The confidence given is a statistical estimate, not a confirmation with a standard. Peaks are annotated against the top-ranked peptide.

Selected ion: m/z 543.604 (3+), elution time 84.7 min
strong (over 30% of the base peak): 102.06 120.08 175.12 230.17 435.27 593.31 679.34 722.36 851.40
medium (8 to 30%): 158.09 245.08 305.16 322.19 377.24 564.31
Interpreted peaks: 175.12 y1+ +R, 322.19 y2+ +F, 435.27 y3+ +L, 564.31 y4+ +E, 679.34 y5+ +D, 377.24 b1+ +[+229.1629]-F, 593.31 b3+ +TD, 722.36 b4+ +E, 851.40 b5+ +E, 158.09 y1-NH3+, 305.16 y2-NH3+, 245.08 int DE, 102.06 E immonium, 120.08 F immonium, 230.17 cleaved tag
Putative peptide: [+229.1629]-FTDEEVDELFR - near certain
Bonds covered: 9 of 10
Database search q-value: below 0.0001
Order not fixed by the main ion series: T2-D3

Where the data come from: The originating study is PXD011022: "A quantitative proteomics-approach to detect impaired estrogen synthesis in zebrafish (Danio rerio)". The sample was sourced from Danio rerio. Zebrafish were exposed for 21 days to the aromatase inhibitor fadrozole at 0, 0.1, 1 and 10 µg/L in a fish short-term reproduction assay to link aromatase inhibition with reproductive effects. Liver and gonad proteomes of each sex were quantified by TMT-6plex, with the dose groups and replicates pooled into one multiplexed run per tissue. Conditions of this sample: material: testis; time: 21 days exposure. Digestion was done with trypsin. Instrument = Q Exactive.